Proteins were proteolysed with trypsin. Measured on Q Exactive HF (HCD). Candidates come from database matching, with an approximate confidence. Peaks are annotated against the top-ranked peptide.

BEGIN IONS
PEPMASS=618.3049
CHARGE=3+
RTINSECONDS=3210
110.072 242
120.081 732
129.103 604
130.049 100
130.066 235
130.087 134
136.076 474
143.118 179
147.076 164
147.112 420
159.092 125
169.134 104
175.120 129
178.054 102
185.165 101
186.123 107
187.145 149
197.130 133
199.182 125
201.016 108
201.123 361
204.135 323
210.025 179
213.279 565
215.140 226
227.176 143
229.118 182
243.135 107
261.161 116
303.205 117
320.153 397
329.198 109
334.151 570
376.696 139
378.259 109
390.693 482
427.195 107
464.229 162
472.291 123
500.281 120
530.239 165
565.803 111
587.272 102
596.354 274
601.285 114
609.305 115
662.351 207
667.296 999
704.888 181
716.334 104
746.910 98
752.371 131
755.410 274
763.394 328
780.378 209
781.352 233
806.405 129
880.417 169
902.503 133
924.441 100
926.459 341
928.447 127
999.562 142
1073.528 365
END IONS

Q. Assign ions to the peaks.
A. 147.112 is y1 +K, 204.135 is y2 +G, 303.205 is y3 +V, 662.351 is y7, 763.394 is y8 +T, 926.459 is y9 +Y, 1073.528 is y10 +F, 530.239 is b4, 667.296 is b5 +H, 334.151 is b5++, 780.378 is b6 +I, 390.693 is b6++, 464.229 is b7++ +F, 129.103 is y1-H2O, 130.087 is y1-NH3, 186.123 is y2-H2O, 587.272 is b9-H2O++, 716.334 is b12-H2O++, 201.123 is int. TV, 261.161 is int. IF, 110.072 is imm. H, 120.081 is imm. F, 136.076 is imm. Y

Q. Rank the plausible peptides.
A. [Gln->pyro-Glu]-QRFDHIFYTGNSTVGK
How sure: 0.99
Runners-up: none

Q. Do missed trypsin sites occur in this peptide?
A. It contains 1, located after R2.